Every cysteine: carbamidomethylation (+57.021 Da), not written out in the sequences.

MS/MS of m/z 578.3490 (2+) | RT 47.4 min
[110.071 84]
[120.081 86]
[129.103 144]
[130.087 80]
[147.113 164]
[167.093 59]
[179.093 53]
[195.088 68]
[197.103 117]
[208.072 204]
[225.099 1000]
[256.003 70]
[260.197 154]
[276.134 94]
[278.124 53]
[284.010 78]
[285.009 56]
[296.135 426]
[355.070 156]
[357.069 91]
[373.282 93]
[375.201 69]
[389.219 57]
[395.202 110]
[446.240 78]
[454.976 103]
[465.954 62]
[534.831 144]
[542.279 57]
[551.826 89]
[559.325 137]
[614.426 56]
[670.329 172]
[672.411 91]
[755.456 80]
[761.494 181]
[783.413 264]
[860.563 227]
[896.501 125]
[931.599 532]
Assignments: 147.113 (y1), 260.197 (y2), 373.282 (y3), 614.426 (y5), 761.494 (y6), 860.563 (y7), 931.599 (y8), 534.831 (y9²⁺), 225.099 (b2), 296.135 (b3), 395.202 (b4), 542.279 (b5), 670.329 (b6), 783.413 (b7), 896.501 (b8), 129.103 (y1-H2O), 130.087 (y1-NH3), 278.124 (b3-H2O), 197.103 (a2), 276.134 (internal-FQ), 375.201 (internal-VFQ), 389.219 (internal-FQI), 446.240 (internal-AVFQ), 110.071 (immonium H), 120.081 (immonium F)
ID: SHAVFQIILK
Estimated confidence: 99%
Precursor error: +2.0 ppm
Matched intensity: 77%
Cleavages seen: 9 of 9
Measured neutral mass: 1154.683 Da
Order taken from the database: none

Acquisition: Origin (species): Homo sapiens. The proteins underwent trypsin digestion. Fragmented by HCD.